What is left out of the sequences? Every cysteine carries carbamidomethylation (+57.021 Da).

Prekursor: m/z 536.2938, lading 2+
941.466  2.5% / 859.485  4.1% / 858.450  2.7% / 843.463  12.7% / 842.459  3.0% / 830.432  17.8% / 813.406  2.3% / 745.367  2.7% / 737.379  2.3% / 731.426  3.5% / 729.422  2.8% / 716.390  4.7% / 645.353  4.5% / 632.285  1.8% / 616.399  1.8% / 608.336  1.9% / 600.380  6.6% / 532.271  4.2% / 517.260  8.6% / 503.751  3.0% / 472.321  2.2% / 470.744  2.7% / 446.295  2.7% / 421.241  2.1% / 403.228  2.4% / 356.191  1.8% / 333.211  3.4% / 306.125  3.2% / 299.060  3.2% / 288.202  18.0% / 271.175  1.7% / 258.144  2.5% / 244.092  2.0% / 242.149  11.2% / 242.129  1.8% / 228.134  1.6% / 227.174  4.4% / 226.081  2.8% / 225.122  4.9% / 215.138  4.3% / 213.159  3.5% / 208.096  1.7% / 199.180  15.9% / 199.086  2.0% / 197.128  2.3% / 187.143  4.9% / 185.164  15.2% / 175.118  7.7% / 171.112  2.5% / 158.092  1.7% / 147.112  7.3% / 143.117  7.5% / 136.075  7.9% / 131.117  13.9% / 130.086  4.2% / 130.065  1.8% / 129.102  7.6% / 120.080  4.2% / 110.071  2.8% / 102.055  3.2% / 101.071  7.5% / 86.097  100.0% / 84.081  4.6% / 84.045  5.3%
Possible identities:
  LQNALEDLR (confidence 99%)
Modified residues: none
Molecular formula: C45H78N14O16
Error: +1.0 ppm
Bonds covered: 7 of 8
Source protein: B30.2/SPRY domain-containing protein (LOC115570627, A0A671Y2X0)
Taxon: Sparus aurata
Assigned peaks:
84.045,Imm-E-H2O
86.097,Imm-L/I
101.071,Imm-Q
102.055,Imm-E
158.092,y1-NH3
175.118,y1
225.122,b2-NH3
242.149,b2
271.175,y2-NH3
288.202,y2
356.191,b3
403.228,y3
470.744,y8-H2O++
532.271,y4
645.353,y5
716.390,y6
813.406,y7-NH3
830.432,y7
941.466,y8-NH3

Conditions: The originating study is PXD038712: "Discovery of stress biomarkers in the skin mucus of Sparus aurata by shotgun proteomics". Species: Sparus aurata. Sample conditions: material: skin mucus; treatment: hypoxia. Cleaved with trypsin. Instrument used: Q Exactive.